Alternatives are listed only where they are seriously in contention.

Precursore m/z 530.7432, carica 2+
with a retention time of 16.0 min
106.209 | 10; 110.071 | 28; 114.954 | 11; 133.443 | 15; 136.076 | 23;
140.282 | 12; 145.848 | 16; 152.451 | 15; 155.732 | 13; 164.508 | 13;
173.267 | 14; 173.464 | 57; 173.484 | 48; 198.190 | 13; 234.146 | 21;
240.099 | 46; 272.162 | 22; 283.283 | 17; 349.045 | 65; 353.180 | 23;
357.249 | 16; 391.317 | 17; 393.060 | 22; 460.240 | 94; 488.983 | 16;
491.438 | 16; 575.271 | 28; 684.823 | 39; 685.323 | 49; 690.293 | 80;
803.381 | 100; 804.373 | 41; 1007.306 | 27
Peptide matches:
1. EQLDDPESK - 0.99
Elemental formula: C43H69N11O20
Calculated monoisotopic mass: 1059.4720 Da
Share of listed intensity explained: 38%
Backbone bonds with an ion: 5 of 8
Precursor neutral mass: 1059.472 Da
Order taken from the database: E1-Q2, P6-E7, S8-K9
Peak annotations:
803.381	y7
460.240	y4
690.293	y6
240.099	b2-H2O
575.271	y5
353.180	b3-H2O
234.146	y2

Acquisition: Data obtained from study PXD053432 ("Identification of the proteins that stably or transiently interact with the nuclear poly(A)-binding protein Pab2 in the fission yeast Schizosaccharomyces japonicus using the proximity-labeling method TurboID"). Sample organism: Schizosaccharomyces japonicus. The sample: material: vegetative cells; genotype: parental strain (untagged); treatment: no bait (parental control); extract: streptavidin enrichment of biotinylated proteins. Peptides were generated by digestion with trypsin. MS2 spectra: HCD, acquired on Orbitrap Fusion.